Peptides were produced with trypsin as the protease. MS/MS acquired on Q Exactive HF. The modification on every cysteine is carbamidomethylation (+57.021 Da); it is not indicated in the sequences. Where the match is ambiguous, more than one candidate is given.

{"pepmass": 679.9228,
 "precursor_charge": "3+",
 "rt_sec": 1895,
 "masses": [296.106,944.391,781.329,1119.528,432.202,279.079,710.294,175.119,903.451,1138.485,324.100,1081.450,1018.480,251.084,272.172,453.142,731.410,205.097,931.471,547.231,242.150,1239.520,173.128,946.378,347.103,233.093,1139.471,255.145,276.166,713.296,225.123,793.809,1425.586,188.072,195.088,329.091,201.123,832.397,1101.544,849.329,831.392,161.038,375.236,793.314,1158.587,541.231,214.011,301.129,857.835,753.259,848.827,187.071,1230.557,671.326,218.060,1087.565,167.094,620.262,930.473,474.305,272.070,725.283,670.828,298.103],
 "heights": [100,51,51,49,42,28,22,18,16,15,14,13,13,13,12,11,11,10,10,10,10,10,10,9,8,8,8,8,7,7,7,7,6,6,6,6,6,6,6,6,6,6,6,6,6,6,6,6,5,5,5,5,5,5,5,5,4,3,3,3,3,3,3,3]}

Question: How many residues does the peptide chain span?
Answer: 16 residues long.

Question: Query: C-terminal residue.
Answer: R (arginine).

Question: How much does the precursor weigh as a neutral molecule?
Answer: (m/z − 1.00728) × 3 = 2036.747 Da.

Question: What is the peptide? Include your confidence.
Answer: CYECGETGHYAYDCPR (confidence 0.99)

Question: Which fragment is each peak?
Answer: 167.094 is GH-CO internal, 175.119 is y1, 187.071 is GE internal, 195.088 is GH internal, 218.060 is CG internal, 255.145 is y2-NH3, 272.172 is y2, 296.106 is a2, 301.129 is HY internal, 324.100 is b2, 329.091 is ECG-H2O internal, 347.103 is ECG internal, 432.202 is y3, 453.142 is b3, 541.231 is y8(2+), 547.231 is y4, 620.262 is y10(2+), 710.294 is y5, 713.296 is y12(2+), 781.329 is y6, 793.314 is y13(2+), 793.809 is y13(2+) 13C, 848.827 is y14-H2O(2+), 849.329 is y14-NH3(2+), 857.835 is y14(2+), 944.391 is y7, 1081.450 is y8, 1138.485 is y9, 1239.520 is y10, 1425.586 is y12

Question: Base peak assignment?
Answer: Assignment for m/z 296.106: a2, i.e. the first 2 residues (CY), charge 1+, minus CO.

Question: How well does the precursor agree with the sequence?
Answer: +0.7 ppm, based on a calculated m/z of 679.9223.